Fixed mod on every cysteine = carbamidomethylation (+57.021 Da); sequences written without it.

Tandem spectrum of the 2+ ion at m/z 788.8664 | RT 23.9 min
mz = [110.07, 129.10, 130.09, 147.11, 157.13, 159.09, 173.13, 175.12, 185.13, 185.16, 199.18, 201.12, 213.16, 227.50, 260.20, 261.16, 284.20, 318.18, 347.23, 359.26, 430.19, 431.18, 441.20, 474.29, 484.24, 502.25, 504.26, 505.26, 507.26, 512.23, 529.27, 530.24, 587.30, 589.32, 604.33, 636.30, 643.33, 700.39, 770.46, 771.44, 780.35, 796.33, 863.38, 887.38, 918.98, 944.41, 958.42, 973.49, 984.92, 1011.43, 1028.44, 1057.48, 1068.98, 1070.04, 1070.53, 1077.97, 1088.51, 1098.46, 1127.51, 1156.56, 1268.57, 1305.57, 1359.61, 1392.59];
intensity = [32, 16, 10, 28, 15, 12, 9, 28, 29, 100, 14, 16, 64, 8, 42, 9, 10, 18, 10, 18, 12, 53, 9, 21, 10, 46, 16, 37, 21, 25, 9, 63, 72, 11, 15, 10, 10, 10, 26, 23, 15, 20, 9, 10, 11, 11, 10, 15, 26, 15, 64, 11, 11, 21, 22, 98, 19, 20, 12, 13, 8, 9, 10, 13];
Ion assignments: 147.11 = y1 | 587.30 = y5 | 700.39 = y6 | 973.49 = y9 | 1088.51 = y10 | 1305.57 = y12 | 1392.59 = y13 | 185.13 = b2 | 129.10 = y1-18 | 130.09 = y1-17 | 157.13 = a2 | 780.35 = prec-17^2+
Best match: LASGCDGSEIPDEVK 99%
Modified residues: only the fixed ones | Monoisotopic mass: 1575.7087 Da | Mass error: +6.1 ppm | Intensity explained: 17% | Cleavages seen: 7 of 14 | Observed mass: 1575.718 Da | Order not fixed by the main ion series: L1-A2, G4-C5, G7-E9, P11-V14
Another precursor seems to contribute: LVVSGADRDGEGLSSQCECSIK/3 at m/z 789.70, with 213.16 = b2 | 260.20 = y2 | 347.23 = y3 | 507.26 = y4 | 636.30 = y5 | 796.33 = y6 | 1011.43 = y8 | 1098.46 = y9 | 1156.56 = b12

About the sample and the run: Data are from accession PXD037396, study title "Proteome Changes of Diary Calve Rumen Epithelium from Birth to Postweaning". Species sampled: Bos taurus. The sample: strain: Holstein; material: rumen epithelium. enzyme=trypsin. Spectra from Q Exactive HF, fragmentation method HCD.